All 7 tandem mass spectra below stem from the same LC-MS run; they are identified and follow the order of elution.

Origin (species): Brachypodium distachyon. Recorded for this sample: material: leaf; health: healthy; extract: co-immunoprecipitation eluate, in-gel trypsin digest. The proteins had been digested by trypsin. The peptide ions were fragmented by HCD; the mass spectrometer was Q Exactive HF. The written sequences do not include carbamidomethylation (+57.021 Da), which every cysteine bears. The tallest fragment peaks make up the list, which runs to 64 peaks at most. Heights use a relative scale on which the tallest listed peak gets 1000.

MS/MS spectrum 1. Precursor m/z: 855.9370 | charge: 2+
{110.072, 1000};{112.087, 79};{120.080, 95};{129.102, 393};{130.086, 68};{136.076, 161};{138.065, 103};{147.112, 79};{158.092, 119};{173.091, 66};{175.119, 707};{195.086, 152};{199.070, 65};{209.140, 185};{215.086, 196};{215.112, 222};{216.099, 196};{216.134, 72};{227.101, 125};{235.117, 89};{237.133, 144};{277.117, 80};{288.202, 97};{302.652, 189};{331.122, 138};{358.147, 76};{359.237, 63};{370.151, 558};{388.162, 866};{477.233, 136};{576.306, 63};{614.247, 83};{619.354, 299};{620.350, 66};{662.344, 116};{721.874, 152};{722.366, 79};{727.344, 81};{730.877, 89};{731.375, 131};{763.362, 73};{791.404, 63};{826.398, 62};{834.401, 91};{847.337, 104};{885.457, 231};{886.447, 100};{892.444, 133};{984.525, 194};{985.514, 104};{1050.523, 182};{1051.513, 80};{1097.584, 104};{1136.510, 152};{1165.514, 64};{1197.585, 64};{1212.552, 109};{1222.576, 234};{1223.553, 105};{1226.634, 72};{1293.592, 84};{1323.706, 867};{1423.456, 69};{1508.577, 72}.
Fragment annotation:
110.072 immonium H
112.087 immonium R-NH3
136.076 immonium Y
158.092 y1-NH3
175.119 y1
209.140 VH-CO internal
227.101 PE internal
235.117 HP internal
237.133 VH internal
370.151 b3-H2O
388.162 b3
614.247 b5
619.354 y5
662.344 y11²⁺
721.874 y12-H2O²⁺
722.366 y12-NH3²⁺
727.344 b6
730.877 y12²⁺
731.375 y6-NH3
826.398 b7
885.457 y7
984.525 y8
1226.634 y10
1323.706 y11
Top hit: SYHPEIVHEPAIYR (prob. 0.99)
Formula: C79H115N21O22
Stretches of unproven order: S1-Y2, H8-E9, P10-Y13

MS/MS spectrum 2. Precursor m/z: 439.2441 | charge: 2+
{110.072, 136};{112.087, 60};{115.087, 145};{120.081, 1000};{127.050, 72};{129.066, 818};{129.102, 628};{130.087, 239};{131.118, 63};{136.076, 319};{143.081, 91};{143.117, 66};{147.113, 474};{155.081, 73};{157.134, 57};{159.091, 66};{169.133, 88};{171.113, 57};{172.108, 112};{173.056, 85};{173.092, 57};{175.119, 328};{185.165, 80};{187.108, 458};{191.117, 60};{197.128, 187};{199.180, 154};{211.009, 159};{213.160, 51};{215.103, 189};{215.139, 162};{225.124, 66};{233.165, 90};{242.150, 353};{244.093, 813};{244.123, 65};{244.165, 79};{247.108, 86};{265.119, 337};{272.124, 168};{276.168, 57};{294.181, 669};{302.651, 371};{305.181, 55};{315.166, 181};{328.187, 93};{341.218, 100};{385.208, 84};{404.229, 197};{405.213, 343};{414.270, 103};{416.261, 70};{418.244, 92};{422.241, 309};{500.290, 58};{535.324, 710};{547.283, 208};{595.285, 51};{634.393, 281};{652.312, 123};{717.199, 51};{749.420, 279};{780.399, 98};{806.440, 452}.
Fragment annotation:
120.081 immonium F
129.066 b2
129.102 y1-H2O
130.087 y1-NH3
147.113 y1
173.056 GD internal
185.165 VL-CO internal
187.108 DV-CO internal
213.160 VL internal
215.103 DV internal
242.150 LQ internal
244.093 b3
272.124 GDV internal
276.168 y2-H2O
294.181 y2
328.187 DVL internal
341.218 VLQ internal
385.208 GDVL internal
404.229 y3-H2O
405.213 y3-NH3
422.241 y3
535.324 y4
634.393 y5
749.420 y6
806.440 y7
Top hit: AGDVLQFK (prob. 0.99)
Formula: C40H64N10O12
Stretches of unproven order: none

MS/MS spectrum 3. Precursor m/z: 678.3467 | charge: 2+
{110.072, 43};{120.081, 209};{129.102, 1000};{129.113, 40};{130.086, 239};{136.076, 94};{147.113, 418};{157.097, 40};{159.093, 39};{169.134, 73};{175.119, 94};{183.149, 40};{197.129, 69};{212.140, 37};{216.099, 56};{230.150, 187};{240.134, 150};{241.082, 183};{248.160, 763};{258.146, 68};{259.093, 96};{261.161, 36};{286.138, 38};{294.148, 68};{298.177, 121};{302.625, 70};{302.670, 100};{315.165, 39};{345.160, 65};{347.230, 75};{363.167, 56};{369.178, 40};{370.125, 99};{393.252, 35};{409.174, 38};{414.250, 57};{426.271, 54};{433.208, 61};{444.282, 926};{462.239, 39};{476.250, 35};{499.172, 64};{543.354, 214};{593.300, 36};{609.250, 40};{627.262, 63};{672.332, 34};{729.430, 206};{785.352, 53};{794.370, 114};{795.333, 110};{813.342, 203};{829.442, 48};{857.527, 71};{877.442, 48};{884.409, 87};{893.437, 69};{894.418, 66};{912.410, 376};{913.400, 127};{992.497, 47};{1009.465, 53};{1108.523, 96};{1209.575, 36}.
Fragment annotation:
129.102 y1-H2O
130.086 y1-NH3
147.113 y1
159.093 immonium W
169.134 VP-CO internal
197.129 VP internal
230.150 y2-H2O
240.134 EK-H2O internal
241.082 b2
248.160 y2
258.146 EK internal
259.093 EE internal
298.177 PVT internal
347.230 y3
370.125 b3
414.250 KWV internal
426.271 y4-H2O
444.282 y4
499.172 b4
543.354 y5
609.250 b5-H2O
627.262 b5
729.430 y6
785.352 a6
795.333 b6-H2O
813.342 b6
857.527 y7
884.409 a7
912.410 b7
1009.465 b8
1108.523 b9
1209.575 b10
Top hit: (-17.03)-QEEEKWVPVTK (prob. 0.99)
Formula: C62H94N14O20
Stretches of unproven order: Q1-E2

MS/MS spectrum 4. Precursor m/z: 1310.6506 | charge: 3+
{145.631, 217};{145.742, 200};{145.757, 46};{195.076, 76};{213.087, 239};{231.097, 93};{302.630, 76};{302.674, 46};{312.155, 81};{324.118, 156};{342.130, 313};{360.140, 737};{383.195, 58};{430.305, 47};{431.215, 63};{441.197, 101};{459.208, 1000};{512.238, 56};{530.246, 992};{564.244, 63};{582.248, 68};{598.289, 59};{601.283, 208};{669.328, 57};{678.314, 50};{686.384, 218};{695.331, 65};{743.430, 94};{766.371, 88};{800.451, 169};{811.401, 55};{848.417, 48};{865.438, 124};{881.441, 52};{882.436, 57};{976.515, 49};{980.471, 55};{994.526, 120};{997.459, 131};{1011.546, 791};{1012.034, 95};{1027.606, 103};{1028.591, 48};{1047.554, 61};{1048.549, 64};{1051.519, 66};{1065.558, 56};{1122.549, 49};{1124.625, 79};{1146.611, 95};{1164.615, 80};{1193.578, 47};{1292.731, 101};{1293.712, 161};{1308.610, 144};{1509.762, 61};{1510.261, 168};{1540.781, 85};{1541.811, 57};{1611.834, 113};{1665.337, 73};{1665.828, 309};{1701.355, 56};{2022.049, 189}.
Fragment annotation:
213.087 b2-H2O
231.097 b2
312.155 PDV internal
342.130 b3-H2O
360.140 b3
383.195 APDV internal
431.215 a4
441.197 b4-H2O
459.208 b4
512.238 b5-H2O
530.246 b5
601.283 b6
686.384 y6
1509.762 y31²⁺
1510.261 y31²⁺ iso1
1611.834 y16
1665.337 y34²⁺
2022.049 y20
Top hit: (+42.01)-STEVAAPDVPATQAEAAAADPVVDAPEATDAAAKPAKENK (prob. 0.90)
Formula: C167H269N45O64
Stretches of unproven order: S1-T2, P7-V9, P10-D20, P21-D24, A25-K34, P35-K40

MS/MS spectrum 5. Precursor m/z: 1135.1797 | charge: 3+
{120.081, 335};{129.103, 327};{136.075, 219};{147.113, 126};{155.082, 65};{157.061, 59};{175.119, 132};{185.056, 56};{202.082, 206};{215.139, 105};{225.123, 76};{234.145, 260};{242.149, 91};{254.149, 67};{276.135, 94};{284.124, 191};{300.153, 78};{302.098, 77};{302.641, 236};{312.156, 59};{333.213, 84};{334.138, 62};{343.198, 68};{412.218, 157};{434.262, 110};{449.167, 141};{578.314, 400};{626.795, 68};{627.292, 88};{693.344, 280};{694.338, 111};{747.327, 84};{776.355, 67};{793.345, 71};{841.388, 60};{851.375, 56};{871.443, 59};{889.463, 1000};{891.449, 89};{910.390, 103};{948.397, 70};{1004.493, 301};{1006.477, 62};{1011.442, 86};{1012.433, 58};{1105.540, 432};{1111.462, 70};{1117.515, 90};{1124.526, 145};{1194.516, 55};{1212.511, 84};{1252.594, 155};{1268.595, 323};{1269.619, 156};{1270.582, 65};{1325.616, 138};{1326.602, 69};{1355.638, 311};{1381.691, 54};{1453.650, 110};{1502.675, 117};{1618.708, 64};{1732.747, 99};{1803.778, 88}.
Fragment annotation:
120.081 immonium F
129.103 y1-H2O
136.075 immonium Y
147.113 y1
155.082 PG internal
185.056 b2-NH3
202.082 b2
215.139 TL internal
234.145 y2
242.149 LQ internal
276.135 QF internal
284.124 PGE internal
302.098 ADD internal
312.156 DPV internal
333.213 y3
334.138 FAD internal
343.198 TLQ internal
412.218 PGEK internal
434.262 y4
449.167 FADD internal
578.314 y6
693.344 y7
776.355 b7
871.443 y9-H2O
889.463 y9
948.397 b9
1004.493 y10
1105.540 y11
1111.462 b10
1194.516 b11-H2O
1212.511 b11
1268.595 y12
1325.616 b12
1355.638 y13
1453.650 b13
1502.675 y14
1732.747 y16
1803.778 y17
Top hit: SNPGEKYGDYTLQFADDFSYTDPVDGSTVSK (prob. 0.99)
Formula: C150H215N35O56
Stretches of unproven order: S1-N2, P3-Y7, G8-D9, P23-V24, G26-S27

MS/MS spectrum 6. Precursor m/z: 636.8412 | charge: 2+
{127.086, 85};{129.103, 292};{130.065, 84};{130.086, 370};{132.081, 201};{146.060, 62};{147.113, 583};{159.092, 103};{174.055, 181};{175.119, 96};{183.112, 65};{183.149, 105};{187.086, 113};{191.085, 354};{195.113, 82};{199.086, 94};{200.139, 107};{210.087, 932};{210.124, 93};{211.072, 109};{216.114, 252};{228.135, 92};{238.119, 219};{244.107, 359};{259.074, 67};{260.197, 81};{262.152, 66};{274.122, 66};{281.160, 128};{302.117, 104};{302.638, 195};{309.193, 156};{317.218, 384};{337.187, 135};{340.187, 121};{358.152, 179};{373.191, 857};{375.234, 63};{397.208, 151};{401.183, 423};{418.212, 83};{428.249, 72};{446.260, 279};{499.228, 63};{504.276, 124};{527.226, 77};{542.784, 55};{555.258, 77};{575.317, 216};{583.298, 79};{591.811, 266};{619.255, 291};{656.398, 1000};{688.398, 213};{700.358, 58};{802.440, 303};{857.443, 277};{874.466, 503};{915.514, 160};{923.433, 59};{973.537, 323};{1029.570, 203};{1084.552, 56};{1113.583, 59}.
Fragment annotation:
159.092 immonium W
175.119 y1
216.114 a2
244.107 b2
262.152 y2
358.152 b3
375.234 y3
504.276 y4
575.317 y5
688.398 y6
802.440 y7
915.514 y8
1029.570 y9
Top hit: GWNLNLAELSR (prob. 0.99)
Formula: C56H89N17O17
Stretches of unproven order: G1-W2

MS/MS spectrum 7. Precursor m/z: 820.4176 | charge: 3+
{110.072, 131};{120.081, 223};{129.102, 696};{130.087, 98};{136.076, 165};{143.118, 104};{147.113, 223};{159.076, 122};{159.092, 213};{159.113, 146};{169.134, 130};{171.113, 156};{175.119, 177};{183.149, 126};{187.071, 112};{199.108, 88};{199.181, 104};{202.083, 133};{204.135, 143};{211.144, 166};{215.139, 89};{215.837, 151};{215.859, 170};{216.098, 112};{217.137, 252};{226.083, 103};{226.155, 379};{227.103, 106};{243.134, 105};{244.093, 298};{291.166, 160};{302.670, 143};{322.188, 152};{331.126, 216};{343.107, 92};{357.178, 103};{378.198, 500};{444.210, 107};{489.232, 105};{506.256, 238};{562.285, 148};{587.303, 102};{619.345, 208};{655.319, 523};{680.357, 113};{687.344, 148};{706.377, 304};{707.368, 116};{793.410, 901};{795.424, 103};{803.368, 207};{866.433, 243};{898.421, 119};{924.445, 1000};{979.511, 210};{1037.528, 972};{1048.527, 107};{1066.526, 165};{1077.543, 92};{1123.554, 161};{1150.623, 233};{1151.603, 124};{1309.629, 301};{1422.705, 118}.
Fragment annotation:
129.102 y1-H2O
130.087 y1-NH3
147.113 y1
159.076 a2
183.149 PL-CO internal
187.071 b2
202.083 SN internal
204.135 y2
211.144 PL internal
215.139 EL-CO internal
216.098 QS internal
226.083 NE-H2O internal
226.155 PK internal
243.134 EL internal
244.093 NE internal
291.166 y3
331.126 SNE internal
357.178 NEI internal
378.198 y4
444.210 ELSN internal
489.232 y5-NH3
506.256 y5
619.345 y6
655.319 b12²⁺
706.377 y7
793.410 y8
866.433 b8
924.445 y9
979.511 b9
1037.528 y10
1048.527 b10-H2O
1066.526 b10
1150.623 y11
1309.629 b12
1422.705 b13
Top hit: DAPKPLDELSNEIIMSSLQSSGK (prob. 0.99)
Formula: C104H175N27O39S
Stretches of unproven order: D1-A2, P3-E8, N11-E12